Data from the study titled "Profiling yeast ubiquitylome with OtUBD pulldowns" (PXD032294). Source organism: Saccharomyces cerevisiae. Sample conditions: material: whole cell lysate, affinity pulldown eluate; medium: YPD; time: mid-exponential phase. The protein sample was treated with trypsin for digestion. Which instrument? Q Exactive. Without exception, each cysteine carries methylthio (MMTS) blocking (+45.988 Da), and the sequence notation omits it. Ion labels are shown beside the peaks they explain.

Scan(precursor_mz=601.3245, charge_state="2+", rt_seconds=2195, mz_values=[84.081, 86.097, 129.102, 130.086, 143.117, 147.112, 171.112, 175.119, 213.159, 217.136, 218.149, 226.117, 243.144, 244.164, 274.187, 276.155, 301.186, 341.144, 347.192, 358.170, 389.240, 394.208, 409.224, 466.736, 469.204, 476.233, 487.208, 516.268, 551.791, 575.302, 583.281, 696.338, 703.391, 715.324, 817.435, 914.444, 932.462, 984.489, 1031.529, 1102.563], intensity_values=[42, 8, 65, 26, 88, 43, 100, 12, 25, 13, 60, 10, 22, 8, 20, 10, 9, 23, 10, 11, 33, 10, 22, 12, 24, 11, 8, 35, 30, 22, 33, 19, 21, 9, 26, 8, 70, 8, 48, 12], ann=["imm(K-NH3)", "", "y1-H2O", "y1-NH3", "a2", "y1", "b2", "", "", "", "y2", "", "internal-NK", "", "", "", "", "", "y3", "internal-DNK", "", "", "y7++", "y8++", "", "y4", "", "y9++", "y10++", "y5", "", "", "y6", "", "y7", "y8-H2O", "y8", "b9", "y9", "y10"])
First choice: VAVDNKVEEAK [99%]
PTMs: none | Error: -0.5 ppm | Organism: Saccharomyces cerevisiae | Observed mass: 1200.634 Da | Residues whose order the peaks leave open: none